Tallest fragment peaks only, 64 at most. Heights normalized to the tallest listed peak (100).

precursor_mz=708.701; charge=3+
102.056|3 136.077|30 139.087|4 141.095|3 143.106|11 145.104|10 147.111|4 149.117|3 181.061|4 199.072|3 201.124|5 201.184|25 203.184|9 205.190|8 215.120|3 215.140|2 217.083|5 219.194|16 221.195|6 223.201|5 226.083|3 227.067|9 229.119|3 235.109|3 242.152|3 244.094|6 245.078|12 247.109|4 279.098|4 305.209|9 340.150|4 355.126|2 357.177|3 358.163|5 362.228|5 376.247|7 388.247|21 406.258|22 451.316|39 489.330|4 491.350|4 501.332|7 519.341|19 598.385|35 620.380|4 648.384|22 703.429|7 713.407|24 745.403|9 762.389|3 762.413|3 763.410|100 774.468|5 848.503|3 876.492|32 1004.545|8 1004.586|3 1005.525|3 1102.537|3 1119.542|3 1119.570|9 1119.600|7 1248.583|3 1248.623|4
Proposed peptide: [iTRAQ8plex]-TLEDLQDEYDFK[iTRAQ8plex]
Estimated confidence: almost certain
Modifications: an iTRAQ 8-plex tag on the N-terminus and an iTRAQ 8-plex tag on K12
Elemental formula: C81[13C]14H146N20[15N]2O32
Backbone bonds with an ion: 11 of 11
Protein match: Signal transducer and activator of transcription (STAT1, A0ABI7ZKF4)
Location: 297-308
Organism: Felis catus
Ion assignments: [(102.056, "E immonium"), (136.077, "Y immonium"), (201.124, "int DL-CO"), (217.083, "int ED-CO"), (227.067, "int ED-H2O"), (229.119, "int DL"), (244.094, "int QD"), (245.078, "int ED"), (279.098, "int YD"), (305.209, "intact tag"), (357.177, "int DLQ"), (406.258, "b1"), (451.316, "y1"), (491.350, "a2"), (501.332, "b2-H2O"), (519.341, "b2"), (598.385, "y2"), (620.380, "a3"), (648.384, "b3"), (713.407, "y3"), (745.403, "b4-H2O"), (763.410, "b4"), (848.503, "a5"), (876.492, "b5"), (1004.545, "b6"), (1005.525, "y5"), (1102.537, "b7-NH3"), (1119.570, "b7"), (1248.583, "y7"), (1248.623, "b8")]

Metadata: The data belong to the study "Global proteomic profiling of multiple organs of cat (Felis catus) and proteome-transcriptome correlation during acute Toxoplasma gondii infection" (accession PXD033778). The sample comes from Felis catus. Sample details: time: 7 days post-infection. Peptides were generated by digestion with trypsin. The instrument was TripleTOF 5600.